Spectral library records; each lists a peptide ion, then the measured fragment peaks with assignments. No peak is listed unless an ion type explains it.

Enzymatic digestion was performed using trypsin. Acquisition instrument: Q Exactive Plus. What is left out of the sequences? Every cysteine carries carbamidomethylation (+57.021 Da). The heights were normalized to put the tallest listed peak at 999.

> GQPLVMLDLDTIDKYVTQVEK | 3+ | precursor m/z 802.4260
-----
mz:169.061 int:363 <b2-NH3+>
mz:183.149 int:632 <PL-CO internal>
mz:186.087 int:500 <b2+>
mz:211.144 int:791 <PL internal>
mz:258.145 int:59 <y2-H2O+>
mz:276.155 int:92 <y2+>
mz:310.213 int:293 <PLV internal>
mz:360.158 int:78 <MLD internal>
mz:375.225 int:84 <y3+>
mz:441.252 int:110 <PLVM internal>
mz:554.336 int:59 <PLVML internal>
mz:604.331 int:175 <y5+>
mz:669.363 int:74 <PLVMLD internal>
mz:703.398 int:73 <y6+>
mz:740.731 int:554 <y19+++>
mz:833.930 int:209 <y14++>
mz:866.463 int:84 <y7+>
mz:890.474 int:292 <y15++>
mz:890.980 int:376 <y15++ 13C>
mz:955.990 int:677 <y16++>
mz:994.561 int:104 <y8+>
mz:1005.525 int:925 <y17++>
mz:1062.067 int:108 <y18++>
mz:1062.573 int:213 <y18++ 13C>
mz:1109.588 int:230 <y9+>
mz:1110.591 int:999 <y19++>
mz:1323.705 int:109 <y11+>
mz:1438.732 int:89 <y12+>
-----
P(correct): 99%

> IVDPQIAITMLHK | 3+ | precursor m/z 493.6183
-----
mz:110.071 int:516 <immonium H>
mz:129.102 int:890 <y1-H2O+>
mz:130.086 int:388 <y1-NH3+>
mz:147.112 int:503 <y1+>
mz:185.165 int:999 <a2+>
mz:213.159 int:293 <b2+>
mz:226.118 int:696 <PQ internal>
mz:284.171 int:310 <y2+>
mz:339.202 int:148 <PQI internal>
mz:341.144 int:276 <DPQ internal>
mz:397.257 int:114 <y3+>
mz:553.298 int:166 <b5+>
mz:576.331 int:469 <y10++>
mz:629.343 int:572 <y5+>
mz:742.420 int:364 <y6+>
mz:813.461 int:701 <y7+>
mz:926.544 int:387 <y8+>
-----
P(correct): 99%